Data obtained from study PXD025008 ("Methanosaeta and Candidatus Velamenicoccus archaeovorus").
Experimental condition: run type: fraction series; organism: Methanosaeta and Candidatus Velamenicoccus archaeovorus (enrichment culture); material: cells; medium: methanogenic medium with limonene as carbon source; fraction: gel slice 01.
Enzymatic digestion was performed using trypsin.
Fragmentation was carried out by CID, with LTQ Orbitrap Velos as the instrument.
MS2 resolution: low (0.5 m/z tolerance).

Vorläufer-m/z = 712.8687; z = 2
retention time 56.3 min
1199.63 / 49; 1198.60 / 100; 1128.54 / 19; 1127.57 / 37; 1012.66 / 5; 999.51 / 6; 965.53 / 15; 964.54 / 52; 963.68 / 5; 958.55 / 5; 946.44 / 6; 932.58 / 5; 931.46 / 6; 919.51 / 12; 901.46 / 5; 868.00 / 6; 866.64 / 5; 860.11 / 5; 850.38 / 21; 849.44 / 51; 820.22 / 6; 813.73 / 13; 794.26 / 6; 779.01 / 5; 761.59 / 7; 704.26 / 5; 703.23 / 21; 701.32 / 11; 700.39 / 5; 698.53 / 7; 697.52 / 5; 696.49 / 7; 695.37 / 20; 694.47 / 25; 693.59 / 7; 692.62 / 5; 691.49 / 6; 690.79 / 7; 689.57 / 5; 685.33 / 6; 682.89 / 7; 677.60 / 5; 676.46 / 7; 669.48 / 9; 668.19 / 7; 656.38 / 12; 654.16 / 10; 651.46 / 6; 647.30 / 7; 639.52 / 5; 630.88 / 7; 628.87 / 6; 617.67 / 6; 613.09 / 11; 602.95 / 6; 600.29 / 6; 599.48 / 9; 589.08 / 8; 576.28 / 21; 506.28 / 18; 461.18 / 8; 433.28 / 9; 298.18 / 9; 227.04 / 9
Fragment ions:
- b2, 227.04
- b3, 298.18
- a4, 433.28
- b4, 461.18
- y4, 506.28
- b5, 576.28
- y11++ or b6-NH3, 656.38
- y7, 849.44
- y7 M+1, 850.38
- b8-H2O, 901.46
- b8, 919.51
- y8-H2O, 946.44
- y8, 964.54
- y8 M+1, 965.53
- y9, 1127.57
- y9 M+1, 1128.54
- y10, 1198.60
- y10 M+1, 1199.63
Potential peptides:
  ILAYDPFVTEEK	99%
Modified residues: none | Calculated monoisotopic mass: 1423.7235 Da | Explained intensity: 56% | Bonds covered: 5 of 11 | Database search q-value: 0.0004 | Measured neutral mass: 1423.723 Da